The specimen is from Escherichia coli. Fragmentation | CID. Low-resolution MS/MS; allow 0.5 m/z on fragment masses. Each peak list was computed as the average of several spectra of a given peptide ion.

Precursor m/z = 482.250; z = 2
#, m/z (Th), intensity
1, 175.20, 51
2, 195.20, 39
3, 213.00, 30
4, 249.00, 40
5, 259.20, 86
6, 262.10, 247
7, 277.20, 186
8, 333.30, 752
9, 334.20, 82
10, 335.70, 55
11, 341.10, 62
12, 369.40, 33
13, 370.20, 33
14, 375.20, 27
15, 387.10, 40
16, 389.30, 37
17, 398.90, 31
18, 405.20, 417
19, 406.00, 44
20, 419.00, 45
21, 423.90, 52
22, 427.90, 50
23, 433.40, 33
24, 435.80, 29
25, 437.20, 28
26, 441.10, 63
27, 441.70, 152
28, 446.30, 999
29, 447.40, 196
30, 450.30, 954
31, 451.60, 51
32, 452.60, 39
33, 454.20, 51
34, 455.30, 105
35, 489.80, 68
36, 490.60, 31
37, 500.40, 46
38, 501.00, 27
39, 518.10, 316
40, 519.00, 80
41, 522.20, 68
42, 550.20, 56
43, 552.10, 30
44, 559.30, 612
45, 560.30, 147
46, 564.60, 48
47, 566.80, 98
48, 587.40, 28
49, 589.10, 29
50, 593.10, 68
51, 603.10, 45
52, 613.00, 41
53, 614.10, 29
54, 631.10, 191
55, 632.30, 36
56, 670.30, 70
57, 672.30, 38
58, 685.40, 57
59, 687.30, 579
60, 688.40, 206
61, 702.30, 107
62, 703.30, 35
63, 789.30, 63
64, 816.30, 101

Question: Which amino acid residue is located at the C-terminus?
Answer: Arginine, symbol R.

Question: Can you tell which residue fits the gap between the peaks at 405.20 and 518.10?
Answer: The gap equals 112.90 and corresponds to leucine or isoleucine (L/I), which has a residue mass of 113.08.

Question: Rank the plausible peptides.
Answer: M[Oxidation]EQILASR
Conf.: high, 99%

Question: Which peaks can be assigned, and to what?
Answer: 175.20 [y1], 249.00 [a2], 259.20 [b2-H2O], 262.10 [y2], 277.20 [b2], 333.30 [y3], 387.10 [b3-H2O], 405.20 [b3], 446.30 [y4], 447.40 [y4 13C], 518.10 [b4], 519.00 [b4 13C], 559.30 [y5], 560.30 [y5 13C], 631.10 [b5], 670.30 [y6-NH3], 687.30 [y6], 688.40 [y6 13C], 702.30 [b6], 703.30 [b6 13C], 789.30 [b7], 816.30 [y7]